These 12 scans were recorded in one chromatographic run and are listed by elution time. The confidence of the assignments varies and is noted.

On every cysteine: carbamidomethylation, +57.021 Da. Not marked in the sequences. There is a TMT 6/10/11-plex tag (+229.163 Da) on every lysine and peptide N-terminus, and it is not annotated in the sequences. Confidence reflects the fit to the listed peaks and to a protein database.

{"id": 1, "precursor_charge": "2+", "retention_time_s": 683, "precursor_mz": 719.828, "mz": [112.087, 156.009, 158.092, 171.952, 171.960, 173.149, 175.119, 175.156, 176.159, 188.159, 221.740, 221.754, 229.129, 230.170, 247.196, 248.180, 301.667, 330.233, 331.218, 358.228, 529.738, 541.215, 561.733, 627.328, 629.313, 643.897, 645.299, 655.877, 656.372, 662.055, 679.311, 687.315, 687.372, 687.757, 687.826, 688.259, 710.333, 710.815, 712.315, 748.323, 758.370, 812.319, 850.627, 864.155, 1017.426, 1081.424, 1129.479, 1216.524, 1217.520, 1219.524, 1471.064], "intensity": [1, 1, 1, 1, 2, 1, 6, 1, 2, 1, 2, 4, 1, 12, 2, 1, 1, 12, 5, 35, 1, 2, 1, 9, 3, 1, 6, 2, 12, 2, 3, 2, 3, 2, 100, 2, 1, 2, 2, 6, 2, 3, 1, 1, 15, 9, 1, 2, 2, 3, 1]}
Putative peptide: QPGDMCM(ox)GAAR [fairly confident, 85%]
Neutral mass: 1437.641 Da
Residues the ladder does not order: P2-D4, C6-A10
Matched peaks:
112.087: Imm-R-NH3
158.092: y1-NH3
175.119: y1
229.129: y2-NH3
230.170: whole tag
330.233: a1
358.228: b1
541.215: y10^2
627.328: b4
687.826: prec-CH4SO^2
710.815: prec-H2O^2
748.323: y7-CH4SO
758.370: b5
812.319: y7
1017.426: y10-CH4SO
1081.424: y10

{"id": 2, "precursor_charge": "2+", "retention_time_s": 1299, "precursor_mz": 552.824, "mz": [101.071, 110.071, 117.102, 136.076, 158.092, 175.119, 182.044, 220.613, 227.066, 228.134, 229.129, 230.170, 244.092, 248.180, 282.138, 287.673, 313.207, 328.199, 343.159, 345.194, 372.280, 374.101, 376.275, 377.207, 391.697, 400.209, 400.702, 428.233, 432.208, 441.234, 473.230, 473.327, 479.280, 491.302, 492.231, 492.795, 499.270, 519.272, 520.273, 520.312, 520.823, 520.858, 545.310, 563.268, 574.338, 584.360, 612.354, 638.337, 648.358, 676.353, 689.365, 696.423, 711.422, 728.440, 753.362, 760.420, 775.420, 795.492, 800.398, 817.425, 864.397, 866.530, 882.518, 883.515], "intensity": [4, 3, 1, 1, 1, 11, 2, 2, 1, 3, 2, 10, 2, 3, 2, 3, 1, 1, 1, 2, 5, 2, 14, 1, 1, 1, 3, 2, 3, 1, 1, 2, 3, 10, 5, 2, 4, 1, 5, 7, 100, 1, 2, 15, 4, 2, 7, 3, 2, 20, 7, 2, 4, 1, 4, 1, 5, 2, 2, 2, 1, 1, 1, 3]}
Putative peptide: M(ox)IGNVVAR [fairly confident, 90%]
Source protein: ATP synthase subunit delta (atpH, A0ABX6NIG0)
Residues: 1-8
Taxon: Oceanidesulfovibrio marinus
Neutral mass: 1103.633 Da
Residues the ladder does not order: I2-V5, V6-A7
Matched peaks:
158.092: y1-NH3
175.119: y1
229.129: y2-NH3
230.170: whole tag
328.199: y3-NH3
377.207: b1
520.823: prec-CH4SO^2
696.423: b5-CH4SO
711.422: y7-NH3
728.440: y7
760.420: b5
795.492: b6-CH4SO
866.530: b7-CH4SO
Likely interfering peptide: M(ox)DAIVQDM(ox)DK (3+, m/z 552.62): y1 376.275, y2 491.302, b2 492.231, b3 563.268, y3 638.337, b4 676.353, y4 753.362, b5 775.420

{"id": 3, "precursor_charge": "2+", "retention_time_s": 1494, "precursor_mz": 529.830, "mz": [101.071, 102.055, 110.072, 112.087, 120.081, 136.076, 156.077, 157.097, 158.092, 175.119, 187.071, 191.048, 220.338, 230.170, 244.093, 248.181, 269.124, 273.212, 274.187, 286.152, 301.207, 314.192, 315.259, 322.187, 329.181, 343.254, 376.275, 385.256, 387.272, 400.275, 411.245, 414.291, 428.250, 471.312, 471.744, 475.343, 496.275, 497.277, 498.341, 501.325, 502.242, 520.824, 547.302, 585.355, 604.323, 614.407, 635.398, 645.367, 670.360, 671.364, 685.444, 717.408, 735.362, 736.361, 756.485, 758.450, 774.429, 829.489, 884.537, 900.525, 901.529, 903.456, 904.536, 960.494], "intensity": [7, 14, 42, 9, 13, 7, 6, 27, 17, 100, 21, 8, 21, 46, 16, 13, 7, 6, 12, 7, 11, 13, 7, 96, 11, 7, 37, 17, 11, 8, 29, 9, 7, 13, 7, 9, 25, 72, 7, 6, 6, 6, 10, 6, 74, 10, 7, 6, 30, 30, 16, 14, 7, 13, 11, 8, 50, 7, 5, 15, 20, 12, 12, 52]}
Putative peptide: ALSLAAQR [fairly confident, 90%]
Neutral mass: 1057.645 Da
Residues the ladder does not order: none
Matched peaks:
101.071: Imm-Q
112.087: Imm-R-NH3
158.092: y1-NH3
175.119: y1
230.170: whole tag
273.212: a1
286.152: y2-NH3
301.207: b1
414.291: b2
501.325: b3
520.824: prec-H2O^2
614.407: b4
645.367: y6
685.444: b5
756.485: b6
758.450: y7
884.537: b7

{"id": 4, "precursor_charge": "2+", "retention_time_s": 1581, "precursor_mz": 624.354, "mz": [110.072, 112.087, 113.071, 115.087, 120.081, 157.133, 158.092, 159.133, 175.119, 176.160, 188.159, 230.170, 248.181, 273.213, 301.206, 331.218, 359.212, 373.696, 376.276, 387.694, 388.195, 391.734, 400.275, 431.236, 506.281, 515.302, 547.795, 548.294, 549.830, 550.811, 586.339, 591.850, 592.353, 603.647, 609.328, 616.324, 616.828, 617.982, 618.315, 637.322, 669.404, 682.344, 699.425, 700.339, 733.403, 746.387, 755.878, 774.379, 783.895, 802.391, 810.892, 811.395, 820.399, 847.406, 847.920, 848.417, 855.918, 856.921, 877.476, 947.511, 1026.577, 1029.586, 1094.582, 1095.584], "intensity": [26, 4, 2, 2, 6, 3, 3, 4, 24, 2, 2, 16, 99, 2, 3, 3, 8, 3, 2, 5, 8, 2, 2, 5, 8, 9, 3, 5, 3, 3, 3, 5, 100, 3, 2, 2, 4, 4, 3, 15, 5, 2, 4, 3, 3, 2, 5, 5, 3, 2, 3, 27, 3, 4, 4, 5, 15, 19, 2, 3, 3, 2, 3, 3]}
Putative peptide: AVDALM(ox)QVR [fairly confident, 90%]
Source protein: Type I-E CRISPR-associated protein Cas7/Cse4/CasC (cas7e, A0ABX6ND85)
Residues: 346-354
Taxon: Oceanidesulfovibrio marinus
Neutral mass: 1246.693 Da
Residues the ladder does not order: M6-V8
Matched peaks:
112.087: Imm-R-NH3
158.092: y1-NH3
175.119: y1
230.170: whole tag
273.213: a1
301.206: b1
400.275: b2
515.302: b3
586.339: b4
592.353: prec-CH4SO^2
669.404: y6-CH4SO
699.425: b5
733.403: y6

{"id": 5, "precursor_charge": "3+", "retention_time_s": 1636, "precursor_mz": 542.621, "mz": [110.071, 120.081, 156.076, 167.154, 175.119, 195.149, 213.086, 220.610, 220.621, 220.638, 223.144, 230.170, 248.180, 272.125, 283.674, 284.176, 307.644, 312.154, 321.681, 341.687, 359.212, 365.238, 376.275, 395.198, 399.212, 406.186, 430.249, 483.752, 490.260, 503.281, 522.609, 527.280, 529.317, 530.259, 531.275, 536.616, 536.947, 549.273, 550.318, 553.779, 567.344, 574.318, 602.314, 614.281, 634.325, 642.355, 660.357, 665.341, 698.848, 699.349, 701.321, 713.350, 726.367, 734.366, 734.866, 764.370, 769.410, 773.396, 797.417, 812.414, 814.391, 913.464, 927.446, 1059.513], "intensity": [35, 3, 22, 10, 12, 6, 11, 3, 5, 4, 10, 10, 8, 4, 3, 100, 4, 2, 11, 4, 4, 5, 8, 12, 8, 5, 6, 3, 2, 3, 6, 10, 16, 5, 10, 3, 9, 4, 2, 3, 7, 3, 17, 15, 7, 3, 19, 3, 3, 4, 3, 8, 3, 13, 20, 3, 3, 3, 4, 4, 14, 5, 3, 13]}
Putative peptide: unassigned
Neutral mass: 1624.841 Da

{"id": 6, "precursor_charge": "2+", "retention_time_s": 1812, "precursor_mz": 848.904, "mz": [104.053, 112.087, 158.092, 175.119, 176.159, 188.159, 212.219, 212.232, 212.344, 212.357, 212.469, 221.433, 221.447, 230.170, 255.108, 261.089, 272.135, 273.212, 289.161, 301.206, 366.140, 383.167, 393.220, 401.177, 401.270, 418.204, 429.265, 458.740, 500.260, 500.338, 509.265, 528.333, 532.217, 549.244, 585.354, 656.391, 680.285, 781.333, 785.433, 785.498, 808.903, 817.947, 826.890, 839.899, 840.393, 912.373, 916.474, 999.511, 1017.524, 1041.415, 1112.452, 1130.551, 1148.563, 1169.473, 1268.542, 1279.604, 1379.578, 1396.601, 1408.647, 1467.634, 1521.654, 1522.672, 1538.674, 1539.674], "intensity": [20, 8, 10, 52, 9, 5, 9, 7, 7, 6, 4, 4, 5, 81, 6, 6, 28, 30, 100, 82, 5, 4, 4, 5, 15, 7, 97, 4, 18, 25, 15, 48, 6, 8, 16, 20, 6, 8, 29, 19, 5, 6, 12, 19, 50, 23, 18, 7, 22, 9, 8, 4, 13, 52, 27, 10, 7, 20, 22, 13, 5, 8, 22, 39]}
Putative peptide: unknown
Neutral mass: 1695.793 Da

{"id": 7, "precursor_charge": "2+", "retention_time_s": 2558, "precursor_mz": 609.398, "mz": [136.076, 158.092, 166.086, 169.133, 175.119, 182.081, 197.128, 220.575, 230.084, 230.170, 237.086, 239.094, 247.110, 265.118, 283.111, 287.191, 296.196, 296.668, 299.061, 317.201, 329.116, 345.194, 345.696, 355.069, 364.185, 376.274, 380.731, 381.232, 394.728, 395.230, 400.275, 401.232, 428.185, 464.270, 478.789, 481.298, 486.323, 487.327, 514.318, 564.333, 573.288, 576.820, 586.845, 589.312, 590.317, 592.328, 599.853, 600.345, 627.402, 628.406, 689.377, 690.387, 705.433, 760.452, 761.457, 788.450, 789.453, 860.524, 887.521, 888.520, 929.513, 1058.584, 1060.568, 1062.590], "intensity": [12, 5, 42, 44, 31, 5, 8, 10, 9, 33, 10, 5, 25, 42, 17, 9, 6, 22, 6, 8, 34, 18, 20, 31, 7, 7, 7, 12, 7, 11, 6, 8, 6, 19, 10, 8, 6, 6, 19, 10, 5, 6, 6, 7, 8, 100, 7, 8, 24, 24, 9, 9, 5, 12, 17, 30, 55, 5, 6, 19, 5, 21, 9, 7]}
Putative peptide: GLLSELK [fairly confident, 90%]
Source protein: Molybdopterin-guanine dinucleotide biosynthesis protein MobB (DQK91_14545, A0A6P1ZEX9)
Residues: 214-220
Taxon: Oceanidesulfovibrio marinus
Neutral mass: 1216.781 Da
Residues the ladder does not order: S4-L6
Matched peaks:
230.170: whole tag
287.191: b1
376.274: y1
400.275: b2
705.433: y4

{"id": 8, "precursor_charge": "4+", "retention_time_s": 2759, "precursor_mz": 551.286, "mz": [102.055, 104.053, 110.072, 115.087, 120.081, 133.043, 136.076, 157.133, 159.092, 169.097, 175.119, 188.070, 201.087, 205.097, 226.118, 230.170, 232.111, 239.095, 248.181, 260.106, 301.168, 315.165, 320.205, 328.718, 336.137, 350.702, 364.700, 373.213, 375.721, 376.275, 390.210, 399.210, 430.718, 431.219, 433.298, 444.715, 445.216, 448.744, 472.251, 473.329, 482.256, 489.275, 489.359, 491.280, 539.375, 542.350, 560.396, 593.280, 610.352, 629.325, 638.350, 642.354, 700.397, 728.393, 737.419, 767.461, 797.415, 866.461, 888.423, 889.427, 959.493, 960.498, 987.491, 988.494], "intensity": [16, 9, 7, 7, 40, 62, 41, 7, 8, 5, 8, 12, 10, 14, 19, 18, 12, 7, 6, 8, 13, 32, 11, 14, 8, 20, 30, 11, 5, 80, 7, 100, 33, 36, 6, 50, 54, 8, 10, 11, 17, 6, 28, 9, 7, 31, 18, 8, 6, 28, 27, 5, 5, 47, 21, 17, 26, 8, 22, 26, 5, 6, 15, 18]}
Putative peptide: GFGFVEM(ox)DDAGAAEAIK [fairly confident, 90%]
Source protein: RNA-binding protein (DQK91_13565, A0A6P1ZFQ6)
Residues: 45-61
Taxon: Oceanidesulfovibrio marinus
Neutral mass: 2201.115 Da
Residues the ladder does not order: G1-G3, M7-E14
Matched peaks:
102.055: Imm-E
104.053: Imm-M
120.081: Imm-F
230.170: whole tag
376.275: y1
489.359: y2
491.280: b3
560.396: y3
610.352: a4
638.350: b4
737.419: b5
866.461: b6

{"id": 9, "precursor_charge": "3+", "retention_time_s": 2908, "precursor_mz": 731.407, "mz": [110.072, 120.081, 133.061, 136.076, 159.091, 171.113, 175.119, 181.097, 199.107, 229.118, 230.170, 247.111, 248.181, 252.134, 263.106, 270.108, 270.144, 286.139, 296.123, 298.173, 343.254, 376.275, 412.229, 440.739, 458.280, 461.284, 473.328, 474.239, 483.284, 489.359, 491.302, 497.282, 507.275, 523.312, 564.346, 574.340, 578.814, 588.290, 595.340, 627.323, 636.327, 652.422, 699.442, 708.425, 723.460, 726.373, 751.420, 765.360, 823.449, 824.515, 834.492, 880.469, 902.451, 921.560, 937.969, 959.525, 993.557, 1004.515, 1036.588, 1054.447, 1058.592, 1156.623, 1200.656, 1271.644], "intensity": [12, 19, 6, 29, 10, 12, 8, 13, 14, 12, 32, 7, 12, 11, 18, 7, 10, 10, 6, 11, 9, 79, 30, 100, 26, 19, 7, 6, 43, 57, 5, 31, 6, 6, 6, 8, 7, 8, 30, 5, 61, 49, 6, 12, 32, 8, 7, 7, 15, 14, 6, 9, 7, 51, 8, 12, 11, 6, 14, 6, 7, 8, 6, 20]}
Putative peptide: IDHIDGLYDPTAYLK [confident, 99%]
Source protein: Malto-oligosyltrehalose synthase (treY, A0ABX6NFD4)
Residues: 333-347
Taxon: Oceanidesulfovibrio marinus
Neutral mass: 2191.199 Da
Residues the ladder does not order: P10-T11
Matched peaks:
110.072: Imm-H
136.076: Imm-Y
171.113: int. GL
181.097: int. PT-H2O
199.107: int. PT
229.118: int. ID
230.170: whole tag
252.134: int. PTA-H2O
270.144: int. PTA
286.139: int. IDG
298.173: b3^2
343.254: b1
376.275: y1
412.229: b5^2
440.739: b6^2
458.280: b2
461.284: y6^2
489.359: y2
497.282: b7^2
578.814: b8^2
595.340: b3
627.323: b9-H2O^2
636.327: b9^2
652.422: y3
708.425: b4
723.460: y4
726.373: b11-H2O^2
823.449: b5
880.469: b6
921.560: y6
993.557: b7
1036.588: y7
1156.623: b8
1271.644: b9

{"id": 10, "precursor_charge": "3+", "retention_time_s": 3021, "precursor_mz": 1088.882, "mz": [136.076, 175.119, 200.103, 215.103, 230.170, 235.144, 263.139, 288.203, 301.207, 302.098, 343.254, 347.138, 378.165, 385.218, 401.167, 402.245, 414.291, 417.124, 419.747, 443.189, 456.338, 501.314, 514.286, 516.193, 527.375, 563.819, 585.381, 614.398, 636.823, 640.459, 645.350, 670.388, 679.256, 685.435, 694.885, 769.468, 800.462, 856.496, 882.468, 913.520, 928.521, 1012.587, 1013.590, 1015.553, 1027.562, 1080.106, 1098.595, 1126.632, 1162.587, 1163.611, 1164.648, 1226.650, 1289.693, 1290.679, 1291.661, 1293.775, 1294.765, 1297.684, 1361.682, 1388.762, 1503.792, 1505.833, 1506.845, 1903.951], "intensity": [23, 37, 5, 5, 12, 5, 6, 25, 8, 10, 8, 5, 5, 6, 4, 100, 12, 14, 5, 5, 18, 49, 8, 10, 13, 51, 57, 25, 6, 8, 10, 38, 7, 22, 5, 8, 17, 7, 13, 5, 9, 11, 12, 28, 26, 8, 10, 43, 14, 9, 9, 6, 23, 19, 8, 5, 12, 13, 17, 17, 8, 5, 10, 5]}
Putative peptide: LIEPSSGNVYVDGEDVAQM(ox)SQDALVNLR [confident, 99%]
Neutral mass: 3263.624 Da
Residues the ladder does not order: P4-S5, G13-V16, A17-Q18
Matched peaks:
136.076: Imm-Y
175.119: y1
200.103: int. AQ
215.103: int. VD
230.170: whole tag
235.144: int. VY-CO
263.139: int. VY
288.203: y2
302.098: int. DGE
343.254: b1
347.138: int. AQM(ox)
378.165: int. YVD
385.218: y3-NH3
401.167: int. EPSS
402.245: y3
417.124: int. DGED
443.189: int. PSSGN
456.338: b2
501.314: y4
585.381: b3
614.398: y5
636.823: y11-H2O^2
685.435: y6
769.468: b5
800.462: y7
856.496: b6
913.520: b7
928.521: y8
1015.553: y9
1027.562: b8
1098.595: y10-CH4SO
1126.632: b9
1162.587: y10
1226.650: y11-CH4SO
1289.693: b10
1297.684: y12-CH4SO
1361.682: y12
1388.762: b11
1503.792: b12
1903.951: b16
Likely interfering peptide: AILLENEPAIPDGPEIVR (2+, m/z 1088.12): b2 414.291, b3 527.375, b4 640.459, y6 670.388, y8 882.468, b7 1012.587, b12 1505.833

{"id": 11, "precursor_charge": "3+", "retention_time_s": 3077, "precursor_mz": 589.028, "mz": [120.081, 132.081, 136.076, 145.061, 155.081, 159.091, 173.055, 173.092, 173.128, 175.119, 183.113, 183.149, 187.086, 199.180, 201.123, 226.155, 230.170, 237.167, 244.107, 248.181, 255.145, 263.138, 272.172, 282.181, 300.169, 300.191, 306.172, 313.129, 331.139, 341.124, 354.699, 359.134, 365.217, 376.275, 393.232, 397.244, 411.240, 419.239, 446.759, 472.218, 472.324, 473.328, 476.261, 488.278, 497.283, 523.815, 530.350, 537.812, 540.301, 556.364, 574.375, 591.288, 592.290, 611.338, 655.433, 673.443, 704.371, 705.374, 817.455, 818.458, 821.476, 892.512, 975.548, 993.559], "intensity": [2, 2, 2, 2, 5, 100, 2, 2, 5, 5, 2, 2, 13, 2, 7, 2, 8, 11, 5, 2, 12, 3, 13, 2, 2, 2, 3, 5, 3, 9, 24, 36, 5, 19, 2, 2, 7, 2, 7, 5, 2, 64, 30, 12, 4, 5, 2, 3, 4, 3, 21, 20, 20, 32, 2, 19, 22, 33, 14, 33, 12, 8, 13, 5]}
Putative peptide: YFAPIATVVTPK [confident, 99%]
Neutral mass: 1764.062 Da
Residues the ladder does not order: P4-I5
Matched peaks:
120.081: Imm-F
136.076: Imm-Y
230.170: whole tag
237.167: y2^2
282.181: int. API
300.191: int. TVV
376.275: y1
393.232: b1
397.244: int. VVTP
473.328: y2
540.301: b2
556.364: y3-H2O
574.375: y3
611.338: b3
655.433: y4-H2O
673.443: y4
821.476: b5
892.512: b6
975.548: b7-H2O
993.559: b7

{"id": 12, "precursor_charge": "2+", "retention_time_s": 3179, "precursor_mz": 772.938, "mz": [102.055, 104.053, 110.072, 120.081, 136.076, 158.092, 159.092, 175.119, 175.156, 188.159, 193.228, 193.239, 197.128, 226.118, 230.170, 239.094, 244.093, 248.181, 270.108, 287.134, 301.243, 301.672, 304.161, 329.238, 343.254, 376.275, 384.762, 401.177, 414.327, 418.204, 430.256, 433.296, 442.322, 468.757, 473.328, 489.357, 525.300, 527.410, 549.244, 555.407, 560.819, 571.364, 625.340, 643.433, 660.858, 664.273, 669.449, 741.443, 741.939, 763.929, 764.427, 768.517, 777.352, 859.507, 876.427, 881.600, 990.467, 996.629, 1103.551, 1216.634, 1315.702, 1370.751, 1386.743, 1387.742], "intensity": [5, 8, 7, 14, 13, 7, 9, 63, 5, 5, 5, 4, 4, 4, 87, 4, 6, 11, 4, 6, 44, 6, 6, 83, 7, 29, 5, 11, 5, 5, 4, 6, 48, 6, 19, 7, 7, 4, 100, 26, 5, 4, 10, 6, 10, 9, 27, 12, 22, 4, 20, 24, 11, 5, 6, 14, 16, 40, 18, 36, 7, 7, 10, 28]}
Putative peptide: VLLIAGGWSDER [fairly confident, 90%]
Source protein: D-alanine--D-alanine ligase (ddl, A0A6P1ZBZ4)
Residues: 3-14
Taxon: Oceanidesulfovibrio marinus
Neutral mass: 1543.861 Da
Residues the ladder does not order: I4-D10
Matched peaks:
102.055: Imm-E
158.092: y1-NH3
159.092: Imm-W
175.119: y1
230.170: whole tag
287.134: y2-NH3
301.243: a1
304.161: y2
329.238: b1
401.177: y3-H2O
414.327: a2
442.322: b2
527.410: a3
555.407: b3
763.929: prec-H2O^2
764.427: prec-NH3^2
990.467: y9
1103.551: y10
1216.634: y11
1370.751: b11

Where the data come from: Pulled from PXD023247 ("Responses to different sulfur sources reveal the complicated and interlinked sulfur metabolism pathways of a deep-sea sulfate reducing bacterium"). The sample under study is from Oceanidesulfovibrio marinus. Cleaved with trypsin. The peptide ions were fragmented by HCD; the mass spectrometer was Q Exactive Plus.